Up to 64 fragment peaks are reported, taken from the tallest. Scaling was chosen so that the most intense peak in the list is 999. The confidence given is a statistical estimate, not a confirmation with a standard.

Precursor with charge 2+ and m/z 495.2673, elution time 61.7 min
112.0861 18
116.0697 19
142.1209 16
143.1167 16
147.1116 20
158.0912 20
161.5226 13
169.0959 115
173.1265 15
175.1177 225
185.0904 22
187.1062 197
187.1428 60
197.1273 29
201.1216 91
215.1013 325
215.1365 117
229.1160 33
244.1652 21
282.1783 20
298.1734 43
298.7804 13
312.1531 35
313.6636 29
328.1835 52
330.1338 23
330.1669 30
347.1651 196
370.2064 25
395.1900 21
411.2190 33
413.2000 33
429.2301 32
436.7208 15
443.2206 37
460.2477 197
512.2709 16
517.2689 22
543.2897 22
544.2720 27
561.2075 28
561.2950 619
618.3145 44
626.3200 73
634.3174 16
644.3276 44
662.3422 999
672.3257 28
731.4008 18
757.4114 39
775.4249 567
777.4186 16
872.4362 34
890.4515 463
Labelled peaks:
immonium R-NH3: 112.0861
y1-NH3: 158.0912
y1: 175.1177
a2: 187.1062
int(IT-CO): 187.1428
int(IT-H2O): 197.1273
int(DI-CO): 201.1216
b2: 215.1013
int(IT): 215.1365
int(DI): 229.1160
b3: 328.1835
y3: 347.1651
b4-H2O: 411.2190
b4: 429.2301
y8-H2O²⁺: 436.7208
y4-NH3: 443.2206
y4: 460.2477
b5-H2O: 512.2709
y5-H2O: 543.2897
y5-NH3: 544.2720
y5: 561.2950
y6-H2O: 644.3276
y6: 662.3422
y7-H2O: 757.4114
y7: 775.4249
y8-H2O: 872.4362
y8: 890.4515
ID: VDITTLGDR
Reliability: 99%
Error: +1.1 ppm; Matched intensity: 85%; Backbone bonds with an ion: 7 of 8; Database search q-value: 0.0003; From protein: Uncharacterized protein (GXM18_17850, A0ABX6JEM5); Protein positions: 26-34; Species: Blautia producta; Order taken from the database: G7-D8

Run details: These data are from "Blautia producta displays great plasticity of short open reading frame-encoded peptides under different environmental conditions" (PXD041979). Source organism: Blautia producta ATCC 27340 = DSM 2950. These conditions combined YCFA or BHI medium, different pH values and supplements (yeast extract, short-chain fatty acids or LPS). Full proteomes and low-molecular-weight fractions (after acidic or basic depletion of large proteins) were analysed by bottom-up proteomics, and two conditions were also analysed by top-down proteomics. Experimental condition: strain: DSM 2950; genome: CP039126; material: cells; time: exponential phase; medium: YCFA; extract: low-molecular-weight fraction, basic depletion (ACN/TEAB). The peptides come from proteins digested with trypsin. Fragmented by HCD.